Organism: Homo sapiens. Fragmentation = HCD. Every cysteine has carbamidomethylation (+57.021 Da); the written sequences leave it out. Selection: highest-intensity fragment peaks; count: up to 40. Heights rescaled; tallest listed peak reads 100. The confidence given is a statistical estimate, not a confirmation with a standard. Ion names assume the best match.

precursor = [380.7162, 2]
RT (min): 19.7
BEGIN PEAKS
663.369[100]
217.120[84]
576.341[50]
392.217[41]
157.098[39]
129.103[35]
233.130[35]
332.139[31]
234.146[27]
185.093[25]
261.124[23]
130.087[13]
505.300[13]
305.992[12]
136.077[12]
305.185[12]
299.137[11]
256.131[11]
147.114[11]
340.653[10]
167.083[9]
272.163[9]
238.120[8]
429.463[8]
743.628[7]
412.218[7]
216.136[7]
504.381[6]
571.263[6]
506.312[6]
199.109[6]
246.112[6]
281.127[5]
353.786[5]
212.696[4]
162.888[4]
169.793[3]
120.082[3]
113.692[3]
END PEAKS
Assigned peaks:
147.11 → y1+
234.15 → y2+
305.19 → y3+
392.22 → y4+
505.30 → y5+
576.34 → y6+
663.37 → y7+
185.09 → b2+
256.13 → b3+
129.10 → y1-H2O+
130.09 → y1-NH3+
216.14 → y2-H2O+
217.12 → y2-NH3+
167.08 → b2-H2O+
238.12 → b3-H2O+
157.10 → a2+
246.11 → int(SAS)
272.16 → int(SAL)
Candidate sequences:
  PSALSASK [99%]
Modifications: none | Theoretical neutral mass: 759.4127 Da | Precursor mass error: +6.8 ppm | Protein match: BAR/IMD domain-containing adapter protein 2 (BAIAP2, Q9UQB8) | Position in protein: 255-262 | Neutral mass: 759.418 Da | Stretches of unproven order: none